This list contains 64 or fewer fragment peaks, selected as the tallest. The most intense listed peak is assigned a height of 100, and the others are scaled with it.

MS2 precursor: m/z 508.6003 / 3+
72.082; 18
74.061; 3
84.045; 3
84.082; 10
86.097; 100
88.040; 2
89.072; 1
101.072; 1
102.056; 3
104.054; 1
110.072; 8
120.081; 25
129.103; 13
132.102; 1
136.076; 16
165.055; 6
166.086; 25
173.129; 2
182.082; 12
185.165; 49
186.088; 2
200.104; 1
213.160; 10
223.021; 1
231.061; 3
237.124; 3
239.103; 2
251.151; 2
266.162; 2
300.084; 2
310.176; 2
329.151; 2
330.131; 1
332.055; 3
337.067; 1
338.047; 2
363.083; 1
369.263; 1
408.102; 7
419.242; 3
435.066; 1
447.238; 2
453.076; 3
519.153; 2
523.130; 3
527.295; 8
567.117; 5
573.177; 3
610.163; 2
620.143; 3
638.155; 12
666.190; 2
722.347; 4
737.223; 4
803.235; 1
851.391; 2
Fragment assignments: 182.082 [y1 +Y]; 310.176 [y2 +K]; 447.238 [y3 +H]; 419.242 [b3 +RYV]; 722.347 [b6 +TSD]; 851.391 [b7 +E]; 251.151 [internal LH]; 266.162 [internal HK]; 72.082 [immonium V]; 74.061 [immonium T]; 84.045 [immonium E-H2O]; 84.082 [immonium K-NH3]; 86.097 [immonium L/I]; 88.040 [immonium D]; 102.056 [immonium E]; 110.072 [immonium H]; 136.076 [immonium Y]
Proposed sequence: RYVTSDELLHKY
How sure: firm, 99%
Mass error: +0.7 ppm
Explained intensity: 47%
Cleavages seen: 6 of 11
Organism: Homo sapiens
Precursor neutral mass: 1522.779 Da
Residues the ladder does not order: R1-V3, T4-D6

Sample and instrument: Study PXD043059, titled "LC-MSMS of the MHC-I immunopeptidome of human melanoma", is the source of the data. The sample material stems from Homo sapiens. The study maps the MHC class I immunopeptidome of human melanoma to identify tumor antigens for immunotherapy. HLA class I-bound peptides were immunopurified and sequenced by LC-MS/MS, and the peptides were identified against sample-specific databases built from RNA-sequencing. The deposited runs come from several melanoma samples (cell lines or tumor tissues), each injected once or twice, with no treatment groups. Sample details: extract: MHC class I immunoprecipitated peptides. Data were acquired on peptides that had not been treated with a protease. Acquisition was done on orbitrap.